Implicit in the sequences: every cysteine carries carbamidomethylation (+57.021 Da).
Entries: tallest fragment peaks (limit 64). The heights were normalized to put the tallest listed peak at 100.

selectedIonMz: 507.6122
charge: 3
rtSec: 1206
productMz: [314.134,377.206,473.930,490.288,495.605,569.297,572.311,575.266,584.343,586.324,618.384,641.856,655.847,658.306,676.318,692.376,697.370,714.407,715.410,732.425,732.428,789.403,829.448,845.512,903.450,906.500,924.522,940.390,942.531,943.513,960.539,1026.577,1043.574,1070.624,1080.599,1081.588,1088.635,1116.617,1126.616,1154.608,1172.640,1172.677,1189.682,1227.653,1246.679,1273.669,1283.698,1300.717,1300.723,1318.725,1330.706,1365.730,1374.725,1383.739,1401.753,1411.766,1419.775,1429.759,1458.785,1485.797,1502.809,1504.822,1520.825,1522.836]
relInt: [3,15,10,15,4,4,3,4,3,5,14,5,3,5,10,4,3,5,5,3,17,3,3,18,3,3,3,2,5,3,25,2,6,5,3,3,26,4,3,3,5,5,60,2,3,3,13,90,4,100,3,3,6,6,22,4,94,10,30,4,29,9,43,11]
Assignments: 377.21 = y3 +TEK, 490.29 = y4 +L, 618.38 = y5 +K, 732.43 = y6 +N, 845.51 = y7 +I, 960.54 = y8 +D, 1088.64 = y9 +K, 1189.68 = y10 +T, 1318.73 = y11 +E, 1419.78 = y12 +T, 473.93 = y12+++, 676.32 = b6, 789.40 = b7 +I, 903.45 = b8 +N, 1374.73 = b12, 942.53 = y8-H2O, 943.51 = y8-NH3, 1070.62 = y9-H2O, 1300.72 = y11-H2O, 1401.75 = y12-H2O, 314.13 = b3-H2O, 658.31 = b6-H2O, 1126.62 = b10-H2O, 1227.65 = b11-H2O, 1520.83 = prec
Top hit: TTETKDINKLTEK
Certainty: almost certain
Other contenders: none in contention
Modifications: none; Chemical formula: C64H113N17O25; Error: +3.6 ppm; Cleavages seen: 11 of 12; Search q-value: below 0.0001; Order not fixed by the main ion series: T11-E12

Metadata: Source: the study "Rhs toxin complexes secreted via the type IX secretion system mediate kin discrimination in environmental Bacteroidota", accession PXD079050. organism=Chryseobacterium nematophagum. The sample: material: culture supernatant (secreted proteins); genotype: wild type; time: overnight culture; extract: TCA precipitation. Protein digestion was performed with trypsin. Data were collected on timsTOF HT.